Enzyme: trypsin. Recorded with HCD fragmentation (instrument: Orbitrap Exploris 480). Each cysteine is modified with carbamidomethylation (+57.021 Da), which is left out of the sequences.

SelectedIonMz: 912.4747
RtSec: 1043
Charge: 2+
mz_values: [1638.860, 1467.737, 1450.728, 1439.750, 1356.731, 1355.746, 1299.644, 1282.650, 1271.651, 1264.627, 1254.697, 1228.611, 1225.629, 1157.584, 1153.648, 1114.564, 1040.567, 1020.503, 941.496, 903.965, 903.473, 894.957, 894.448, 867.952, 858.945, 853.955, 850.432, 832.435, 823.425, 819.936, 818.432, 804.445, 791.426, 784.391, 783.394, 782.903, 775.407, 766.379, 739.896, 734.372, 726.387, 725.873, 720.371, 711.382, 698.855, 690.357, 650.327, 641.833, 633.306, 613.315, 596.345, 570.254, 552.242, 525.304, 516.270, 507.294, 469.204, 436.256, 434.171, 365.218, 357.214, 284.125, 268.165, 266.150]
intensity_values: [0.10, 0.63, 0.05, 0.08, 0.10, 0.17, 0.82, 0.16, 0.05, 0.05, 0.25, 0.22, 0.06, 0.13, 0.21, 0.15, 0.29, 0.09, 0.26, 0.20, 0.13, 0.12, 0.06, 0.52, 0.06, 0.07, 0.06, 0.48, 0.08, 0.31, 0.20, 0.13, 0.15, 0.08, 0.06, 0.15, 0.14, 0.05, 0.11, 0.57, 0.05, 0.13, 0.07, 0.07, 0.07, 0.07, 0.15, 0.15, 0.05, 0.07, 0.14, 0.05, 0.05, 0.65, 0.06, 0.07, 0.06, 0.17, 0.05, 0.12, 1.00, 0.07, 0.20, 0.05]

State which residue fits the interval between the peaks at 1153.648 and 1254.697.
gap=101.049; residue=threonine (T); residue mass=101.048

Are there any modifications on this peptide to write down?
No modification to report.

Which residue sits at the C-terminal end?
Alanine (A).

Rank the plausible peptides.
  GQGPETTIVHHAAPAPVAA - confident, 99%

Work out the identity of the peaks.
| m/z | ion |
|---|---|
| 266.15 | PAP internal |
| 268.17 | APV internal |
| 284.13 | GPE internal |
| 357.21 | y4 |
| 365.22 | PAPV internal |
| 436.26 | PAPVA internal |
| 469.20 | b5 |
| 525.30 | y6 |
| 552.24 | b6-H2O |
| 570.25 | b6 |
| 596.35 | y7 |
| 650.33 | b13^2 |
| 698.86 | b14^2 |
| 734.37 | b15^2 |
| 766.38 | b8-H2O |
| 782.90 | b16^2 |
| 784.39 | b8 |
| 791.43 | y16^2 |
| 804.45 | y9 |
| 819.94 | y17^2 |
| 823.43 | b17-H2O^2 |
| 832.44 | b17^2 |
| 858.95 | b18-H2O^2 |
| 867.95 | b18^2 |
| 903.47 | parent-H2O^2 |
| 903.97 | parent-NH3^2 |
| 941.50 | y10 |
| 1040.57 | y11 |
| 1153.65 | y12 |
| 1228.61 | b12 |
| 1254.70 | y13 |
| 1271.65 | a13 |
| 1299.64 | b13 |
| 1355.75 | y14 |
| 1439.75 | a15 |
| 1467.74 | b15 |
| 1638.86 | y17 |

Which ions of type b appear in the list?
b5, b6, b8, b12, b13, b14, b15, b16, b17 and b18.